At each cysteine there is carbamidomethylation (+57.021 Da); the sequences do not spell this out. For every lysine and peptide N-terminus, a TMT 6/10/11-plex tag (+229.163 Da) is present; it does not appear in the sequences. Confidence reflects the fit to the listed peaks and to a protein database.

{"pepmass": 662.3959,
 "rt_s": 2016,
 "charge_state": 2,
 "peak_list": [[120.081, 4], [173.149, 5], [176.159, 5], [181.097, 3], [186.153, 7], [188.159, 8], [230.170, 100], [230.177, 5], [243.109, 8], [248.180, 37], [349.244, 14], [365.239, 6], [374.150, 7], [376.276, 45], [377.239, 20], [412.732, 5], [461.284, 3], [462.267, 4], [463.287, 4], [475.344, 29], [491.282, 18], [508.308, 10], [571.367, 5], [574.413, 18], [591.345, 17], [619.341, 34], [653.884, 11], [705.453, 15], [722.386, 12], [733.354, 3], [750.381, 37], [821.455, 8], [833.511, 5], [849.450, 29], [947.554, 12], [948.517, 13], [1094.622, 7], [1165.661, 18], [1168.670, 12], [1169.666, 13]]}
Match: FNQMVVK (0.99)
Mods: only the fixed ones | Molecular formula: C55[13C]8H104N12[15N]2O14S | Monoisotopic mass: 1322.7786 Da | Bond coverage: 6 of 6 | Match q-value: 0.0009 | Protein: Rho-associated protein kinase 1 (Rock1, Q63644) | Protein positions: 1048-1054 | Neutral mass: 1322.777 Da | Order not fixed by the main ion series: none
Matched peaks: imm(F) (120.081), cleaved tag (230.170), internal NQ (243.109), a1 (349.244), internal NQM (374.150), y1 (376.276), b1 (377.239), a2 (463.287), y2 (475.344), b2 (491.282), y3 (574.413), a3 (591.345), b3 (619.341), prec-NH3 2+ (653.884), y4 (705.453), a4 (722.386), b4-NH3 (733.354), b4 (750.381), a5 (821.455), y5 (833.511), b5 (849.450), y6 (947.554), b6 (948.517)

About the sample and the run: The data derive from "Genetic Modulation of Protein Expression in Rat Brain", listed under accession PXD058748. The biological source of the sample is Rattus norvegicus. Conditions of this sample: material: whole brain. Proteolysis: trypsin. Acquisition details: instrument Orbitrap Fusion, fragmentation HCD.